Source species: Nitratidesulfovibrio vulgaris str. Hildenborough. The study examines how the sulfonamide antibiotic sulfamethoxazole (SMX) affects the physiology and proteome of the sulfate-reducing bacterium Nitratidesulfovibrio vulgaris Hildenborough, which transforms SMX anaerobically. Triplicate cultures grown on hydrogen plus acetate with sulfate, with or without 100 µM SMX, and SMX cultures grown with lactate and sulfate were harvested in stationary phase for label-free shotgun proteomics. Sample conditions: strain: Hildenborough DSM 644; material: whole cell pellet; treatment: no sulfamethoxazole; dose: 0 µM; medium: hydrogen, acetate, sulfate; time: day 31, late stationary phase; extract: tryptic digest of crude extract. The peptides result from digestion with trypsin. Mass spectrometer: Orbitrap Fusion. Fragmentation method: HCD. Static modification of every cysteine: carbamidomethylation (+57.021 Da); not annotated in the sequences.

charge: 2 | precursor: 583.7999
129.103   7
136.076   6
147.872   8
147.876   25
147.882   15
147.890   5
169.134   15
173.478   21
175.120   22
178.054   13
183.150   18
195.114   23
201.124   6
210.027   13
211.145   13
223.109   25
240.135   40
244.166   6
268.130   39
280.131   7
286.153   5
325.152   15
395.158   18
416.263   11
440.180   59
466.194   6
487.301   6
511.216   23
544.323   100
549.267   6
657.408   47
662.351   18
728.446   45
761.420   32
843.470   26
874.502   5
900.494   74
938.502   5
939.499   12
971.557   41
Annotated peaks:
ion	m/z
y1+	175.120
b2+	201.124
y3-NH3+	286.153
y4+	416.263
Peptide: TVDGHSPGLAGR [90%]
Precursor error: +1.1 ppm | Explained intensity: 5% | Protein: Adenine deaminase (ade, Q72EX7) | Taxon: Nitratidesulfovibrio vulgaris
Apparently also in the isolation window: PVPIVIESTGR (2+, m/z 584.34): y5+ 549.267, y6+ 662.351, y7+ 761.420, y8+ 874.502, y9+ 971.557